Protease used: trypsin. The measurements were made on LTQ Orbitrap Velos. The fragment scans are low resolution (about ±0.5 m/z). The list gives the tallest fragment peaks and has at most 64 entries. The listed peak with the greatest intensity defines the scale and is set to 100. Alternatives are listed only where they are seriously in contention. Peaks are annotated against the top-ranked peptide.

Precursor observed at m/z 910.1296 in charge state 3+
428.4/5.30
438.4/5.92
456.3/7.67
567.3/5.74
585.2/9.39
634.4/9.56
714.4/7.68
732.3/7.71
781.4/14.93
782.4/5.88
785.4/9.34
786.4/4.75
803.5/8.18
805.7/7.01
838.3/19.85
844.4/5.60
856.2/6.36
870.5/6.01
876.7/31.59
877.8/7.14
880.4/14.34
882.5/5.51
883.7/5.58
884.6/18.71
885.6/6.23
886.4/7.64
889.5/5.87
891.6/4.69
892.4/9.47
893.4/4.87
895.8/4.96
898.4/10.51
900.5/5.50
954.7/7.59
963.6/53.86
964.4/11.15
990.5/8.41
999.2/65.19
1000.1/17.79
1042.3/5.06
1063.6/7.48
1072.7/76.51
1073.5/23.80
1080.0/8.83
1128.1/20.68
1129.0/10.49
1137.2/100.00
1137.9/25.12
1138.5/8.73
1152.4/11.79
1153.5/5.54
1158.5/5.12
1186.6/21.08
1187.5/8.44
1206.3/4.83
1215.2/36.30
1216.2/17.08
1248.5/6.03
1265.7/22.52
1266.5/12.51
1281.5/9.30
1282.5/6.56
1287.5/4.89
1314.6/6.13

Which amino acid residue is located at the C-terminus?
Lysine, i.e. K.

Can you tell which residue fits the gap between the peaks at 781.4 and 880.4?
It works out to 99.0, which fits valine (V) (residue mass 99.1).

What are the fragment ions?
634.4: y6 | 781.4: y7 +F | 880.4: y8 +V | 884.6: y17^2 | 963.6: y19^2 +TG | 999.2: y20^2 +A | 1072.7: y21^2 +F | 1137.2: y22^2 +E | 1186.6: y23^2 +V | 1215.2: y24^2 +G | 1265.7: y25^2 +T | 876.7: y26^3 +P | 456.3: b5 | 585.2: b6 +E | 732.3: b7 +F | 803.5: b8 +A | 1063.6: y21-H2O^2 | 1128.1: y22-H2O^2 | 567.3: b6-H2O | 714.4: b7-H2O | 785.4: b8-H2O | 886.4: b9-H2O | 782.4: y7 iso1 | 786.4: b8-H2O iso1

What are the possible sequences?
1. TPTGVEFATGGTSQIESGKVFGTIESK (confidence 99%)

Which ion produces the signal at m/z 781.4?
The ion at m/z 781.4 is y7, corresponding to the last 7 residues (FGTIESK), charge 1+.

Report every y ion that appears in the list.
y6, y7, y8, y17, y19, y20, y21, y22, y23, y24, y25 and y26.

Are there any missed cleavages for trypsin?
1, located after K19.